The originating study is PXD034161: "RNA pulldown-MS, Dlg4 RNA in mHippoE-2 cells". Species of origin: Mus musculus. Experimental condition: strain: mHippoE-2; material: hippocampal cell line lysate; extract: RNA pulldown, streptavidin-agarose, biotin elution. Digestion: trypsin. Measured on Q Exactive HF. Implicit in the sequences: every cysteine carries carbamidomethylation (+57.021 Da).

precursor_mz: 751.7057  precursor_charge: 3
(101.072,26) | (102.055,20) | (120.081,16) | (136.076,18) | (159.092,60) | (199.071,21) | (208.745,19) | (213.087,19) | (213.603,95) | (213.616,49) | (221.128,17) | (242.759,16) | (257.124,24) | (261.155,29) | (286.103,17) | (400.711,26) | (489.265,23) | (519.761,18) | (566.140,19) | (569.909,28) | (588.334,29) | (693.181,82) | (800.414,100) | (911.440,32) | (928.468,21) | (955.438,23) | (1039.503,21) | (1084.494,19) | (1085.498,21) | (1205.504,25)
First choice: NGDINLQEAEIQQPDVLDNK
Confidence in the match: fairly confident, 90%
Error: +1.4 ppm | Explained intensity: 44% | Backbone bonds with an ion: 7 of 19 | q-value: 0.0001 | Source protein: Rho GTPase-activating protein 21 (Arhgap21, Q6DFV3) | Residues: 707-726 | Taxon: Mus musculus
Peak assignments: 101.07 Q immonium | 102.06 E immonium | 261.16 y2+ | 400.71 y7++ | 489.27 y4+ | 519.76 y9-H2O++ | 588.33 y5+ | 800.41 y7+ | 911.44 y8-NH3+ | 928.47 y8+ | 955.44 b9+ | 1039.50 y9-NH3+ | 1084.49 b10+ | 1085.50 b10+ M+1